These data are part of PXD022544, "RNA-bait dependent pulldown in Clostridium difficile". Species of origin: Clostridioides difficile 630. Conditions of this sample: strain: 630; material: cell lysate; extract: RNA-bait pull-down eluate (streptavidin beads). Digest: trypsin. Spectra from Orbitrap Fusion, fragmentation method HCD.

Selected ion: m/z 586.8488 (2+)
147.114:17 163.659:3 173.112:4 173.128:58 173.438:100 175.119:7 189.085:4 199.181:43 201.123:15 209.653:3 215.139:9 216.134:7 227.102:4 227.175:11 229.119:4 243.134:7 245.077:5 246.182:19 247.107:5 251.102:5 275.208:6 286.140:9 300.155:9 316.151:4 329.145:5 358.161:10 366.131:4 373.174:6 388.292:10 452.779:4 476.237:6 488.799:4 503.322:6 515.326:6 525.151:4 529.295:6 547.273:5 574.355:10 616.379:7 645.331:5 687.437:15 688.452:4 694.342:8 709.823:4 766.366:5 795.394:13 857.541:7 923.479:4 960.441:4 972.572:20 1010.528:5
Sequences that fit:
* SLDGIIADLKK: near certain, 99%
Formula: C52H93N13O17; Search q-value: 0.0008; Species: Clostridioides difficile
Matched peaks:
y1 147.114
a2 173.128
b2 201.123
y2 275.208
internal-LDG 286.140
internal-IAD 300.155
b3 316.151
b4 373.174
y3 388.292
y4 503.322
y5 574.355
y6 687.437
y8 857.541
y9 972.572
Apparently also in the isolation window: LLIEDYSKTFADDVK, charge 3, m/z 586.30; its peaks: b2 227.175, y2 246.182, y4 476.237, y5 547.273, y6 694.342, y7 795.394, y8 923.479